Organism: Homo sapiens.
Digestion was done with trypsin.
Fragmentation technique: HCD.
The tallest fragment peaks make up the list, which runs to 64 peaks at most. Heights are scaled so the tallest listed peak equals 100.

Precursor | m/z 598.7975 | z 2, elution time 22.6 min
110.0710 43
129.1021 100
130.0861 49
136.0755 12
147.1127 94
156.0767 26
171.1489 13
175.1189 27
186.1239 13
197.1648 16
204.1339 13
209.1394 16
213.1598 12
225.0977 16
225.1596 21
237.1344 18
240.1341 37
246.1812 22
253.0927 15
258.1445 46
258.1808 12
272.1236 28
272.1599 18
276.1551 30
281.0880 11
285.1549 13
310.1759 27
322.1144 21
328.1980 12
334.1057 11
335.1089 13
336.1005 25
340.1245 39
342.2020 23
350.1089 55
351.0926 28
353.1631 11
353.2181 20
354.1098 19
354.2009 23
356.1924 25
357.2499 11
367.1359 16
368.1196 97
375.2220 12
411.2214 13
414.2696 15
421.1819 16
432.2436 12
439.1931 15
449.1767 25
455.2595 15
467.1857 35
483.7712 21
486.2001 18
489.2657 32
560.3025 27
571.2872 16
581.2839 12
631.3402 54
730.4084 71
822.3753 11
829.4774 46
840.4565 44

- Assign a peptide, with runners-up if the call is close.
  DN(deam)HVVAAGGVEK
Reliability: 99%
Other contenders: none

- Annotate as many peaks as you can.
  - 110.0710: Imm-H
- 129.1021: y1-H2O
- 130.0861: y1-NH3
- 147.1127: y1
- 209.1394: HV-CO internal
- 225.0977: N(deam)H-CO internal
- 237.1344: HV internal
- 253.0927: N(deam)H internal
- 258.1445: y2-H2O
- 276.1551: y2
- 285.1549: AGGV internal
- 340.1245: a3
- 350.1089: b3-H2O
- 351.0926: b3-NH3
- 368.1196: b3
- 375.2220: y3
- 432.2436: y4
- 439.1931: a4
- 449.1767: b4-H2O
- 467.1857: b4
- 483.7712: y10(2+)
- 489.2657: y5
- 560.3025: y6
- 631.3402: y7
- 730.4084: y8
- 822.3753: b9
- 829.4774: y9